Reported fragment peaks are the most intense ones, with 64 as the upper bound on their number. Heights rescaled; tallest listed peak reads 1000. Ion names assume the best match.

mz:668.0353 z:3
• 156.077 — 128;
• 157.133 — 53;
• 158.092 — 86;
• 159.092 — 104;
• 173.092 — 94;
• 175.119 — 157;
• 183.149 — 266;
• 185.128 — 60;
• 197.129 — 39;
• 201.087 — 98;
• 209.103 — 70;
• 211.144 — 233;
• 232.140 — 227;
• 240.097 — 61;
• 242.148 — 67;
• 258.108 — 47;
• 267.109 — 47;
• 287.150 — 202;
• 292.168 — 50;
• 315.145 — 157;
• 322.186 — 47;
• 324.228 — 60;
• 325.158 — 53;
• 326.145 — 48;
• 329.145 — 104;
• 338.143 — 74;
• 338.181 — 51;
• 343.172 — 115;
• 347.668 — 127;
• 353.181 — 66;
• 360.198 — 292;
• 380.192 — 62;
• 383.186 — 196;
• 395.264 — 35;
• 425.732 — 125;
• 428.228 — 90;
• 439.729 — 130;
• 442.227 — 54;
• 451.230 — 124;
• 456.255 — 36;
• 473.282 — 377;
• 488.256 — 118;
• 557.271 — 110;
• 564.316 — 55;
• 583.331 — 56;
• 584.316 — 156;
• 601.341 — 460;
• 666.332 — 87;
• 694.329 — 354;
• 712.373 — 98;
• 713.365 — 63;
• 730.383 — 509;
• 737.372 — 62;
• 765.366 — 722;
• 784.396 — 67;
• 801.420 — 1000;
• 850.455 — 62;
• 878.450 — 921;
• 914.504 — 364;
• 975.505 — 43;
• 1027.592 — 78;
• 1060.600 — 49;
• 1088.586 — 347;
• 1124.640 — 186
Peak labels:
801.420 → y7
878.450 → b7
765.366 → b6
730.383 → y6
601.341 → y5
473.282 → y4
914.504 → y8
694.329 → b5
1088.586 → b9
360.198 → y3
183.149 → internal LP-CO
211.144 → internal LP
232.140 → y2
287.150 → a2
383.186 → b6^2+
1124.640 → y10
175.119 → y1
315.145 → b2
584.316 → y5-NH3
439.729 → b7^2+
347.668 → b5^2+
451.230 → internal LEHA
488.256 → b8^2+
343.172 → y3-NH3
557.271 → b4
159.092 → immonium W
329.145 → internal AEQ
201.087 → internal AE
712.373 → y6-H2O
173.092 → internal AE-CO
428.228 → b3
666.332 → a5
158.092 → y1-NH3
1027.592 → y9
338.143 → internal EHA
209.103 → internal HA
242.148 → internal QL
784.396 → y7-NH3
380.192 → internal LEH
850.455 → a7
737.372 → a6
240.097 → internal EQ-H2O
185.128 → internal AL
324.228 → internal LPL
442.227 → internal IAEQ
157.133 → internal AL-CO
267.109 → internal EH
258.108 → internal EQ
322.186 → internal HAL
975.505 → b8
456.255 → y4-NH3
395.264 → internal ALPL
Call: (cam)-AWLEHALPLIAEQLQGR (70%)

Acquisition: The sample material stems from Escherichia coli. Cleavage enzyme: trypsin. MS2 spectra: HCD, acquired on Q Exactive.